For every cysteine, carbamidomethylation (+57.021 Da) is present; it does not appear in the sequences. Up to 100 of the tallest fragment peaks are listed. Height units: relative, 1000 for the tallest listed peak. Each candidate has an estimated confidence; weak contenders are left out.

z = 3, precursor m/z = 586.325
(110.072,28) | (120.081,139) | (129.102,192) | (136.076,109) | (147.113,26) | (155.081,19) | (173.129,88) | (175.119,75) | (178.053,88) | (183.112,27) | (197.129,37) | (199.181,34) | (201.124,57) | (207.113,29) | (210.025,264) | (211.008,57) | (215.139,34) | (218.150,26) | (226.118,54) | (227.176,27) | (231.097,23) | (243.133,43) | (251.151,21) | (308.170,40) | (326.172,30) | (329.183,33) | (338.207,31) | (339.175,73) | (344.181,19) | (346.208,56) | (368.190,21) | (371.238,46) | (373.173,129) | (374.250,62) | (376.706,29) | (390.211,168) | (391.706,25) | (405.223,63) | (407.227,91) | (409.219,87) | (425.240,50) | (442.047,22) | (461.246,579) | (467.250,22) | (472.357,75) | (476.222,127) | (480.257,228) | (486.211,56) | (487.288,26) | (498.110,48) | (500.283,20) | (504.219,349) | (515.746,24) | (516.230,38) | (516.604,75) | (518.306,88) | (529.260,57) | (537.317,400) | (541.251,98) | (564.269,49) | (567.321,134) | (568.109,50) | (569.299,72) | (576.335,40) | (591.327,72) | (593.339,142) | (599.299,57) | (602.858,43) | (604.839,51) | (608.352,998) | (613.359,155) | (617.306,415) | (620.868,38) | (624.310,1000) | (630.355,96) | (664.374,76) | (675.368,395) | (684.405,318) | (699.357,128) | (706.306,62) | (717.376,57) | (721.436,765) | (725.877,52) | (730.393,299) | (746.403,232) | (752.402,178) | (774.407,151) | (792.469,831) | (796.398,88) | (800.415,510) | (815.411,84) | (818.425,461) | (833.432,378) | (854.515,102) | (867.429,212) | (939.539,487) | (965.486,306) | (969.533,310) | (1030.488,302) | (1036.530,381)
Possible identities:
* KLATSDTTFALAYARK (confidence 99%)
Mods: none | Formula: C79H129N21O24 | Calculated mass: 1755.9519 Da | Bond coverage: 9 of 15 | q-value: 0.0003 | Species: Chlamydomonas reinhardtii | Residues the ladder does not order: K1-S5, D6-T7, A14-R15
Fragment matches:
- 120.081: immonium F
- 129.102: y1-H2O
- 136.076: immonium Y
- 147.113: y1
- 251.151: b5++
- 374.250: y3
- 537.317: y4
- 591.327: y5-NH3
- 599.299: b6-NH3
- 608.352: y5
- 699.357: b7-H2O
- 717.376: b7
- 721.436: y6
- 792.469: y7
- 800.415: b8-H2O
- 818.425: b8
- 939.539: y8
- 965.486: b9
- 1036.530: b10

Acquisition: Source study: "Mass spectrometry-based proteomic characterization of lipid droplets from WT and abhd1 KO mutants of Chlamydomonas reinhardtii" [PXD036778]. The sample material stems from Chlamydomonas reinhardtii. Recorded for this sample: material: isolated lipid droplets; treatment: nitrogen starvation; genotype: abhd1-2 knockout. Protease used: trypsin. Spectra from Q Exactive HF.